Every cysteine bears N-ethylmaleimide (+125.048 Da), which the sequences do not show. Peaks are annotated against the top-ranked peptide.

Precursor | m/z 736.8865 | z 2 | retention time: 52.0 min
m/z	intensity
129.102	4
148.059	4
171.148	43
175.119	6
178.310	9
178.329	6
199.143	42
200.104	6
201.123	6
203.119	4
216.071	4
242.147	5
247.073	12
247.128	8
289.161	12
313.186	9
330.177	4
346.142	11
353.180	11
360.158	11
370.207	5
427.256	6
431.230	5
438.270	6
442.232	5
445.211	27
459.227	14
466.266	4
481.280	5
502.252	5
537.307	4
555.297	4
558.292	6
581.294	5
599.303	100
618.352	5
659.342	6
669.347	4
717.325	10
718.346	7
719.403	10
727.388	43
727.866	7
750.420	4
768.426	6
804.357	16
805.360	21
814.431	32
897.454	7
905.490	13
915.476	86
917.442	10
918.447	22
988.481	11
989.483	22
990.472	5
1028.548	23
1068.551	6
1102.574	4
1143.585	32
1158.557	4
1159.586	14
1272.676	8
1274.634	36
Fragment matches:
148.059 y1
247.128 y2
502.252 y5
599.303 y6
727.388 y7
814.431 y8
915.476 y9
1028.548 y10
1143.585 y11
1274.634 y12
199.143 b2
445.211 b4
558.292 b5
659.342 b6
581.294 y6-H2O
897.454 y9-H2O
171.148 a2
201.123 int(TV)
247.073 int(MD)
313.186 int(SKP)
346.142 int(VMD)
353.180 int(PPGT)
360.158 int(MDI)
459.227 int(VMDI)
Candidates: {"VVMDITSKPPGTVE": "99%"}
PTMs: none; Calculated mass: 1471.7592 Da; Error: -0.5 ppm; Measured neutral mass: 1471.758 Da

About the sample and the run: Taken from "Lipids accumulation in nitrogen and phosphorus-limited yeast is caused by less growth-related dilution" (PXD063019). Species listed for the study: Yarrowia lipolytica and Rhodotorula toruloides. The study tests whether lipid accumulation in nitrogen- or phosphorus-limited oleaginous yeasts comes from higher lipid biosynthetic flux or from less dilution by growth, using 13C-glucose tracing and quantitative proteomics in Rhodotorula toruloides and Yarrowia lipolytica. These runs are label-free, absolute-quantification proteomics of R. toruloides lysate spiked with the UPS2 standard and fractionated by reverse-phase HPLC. The digestion used trypsin. Fragmentation by HCD.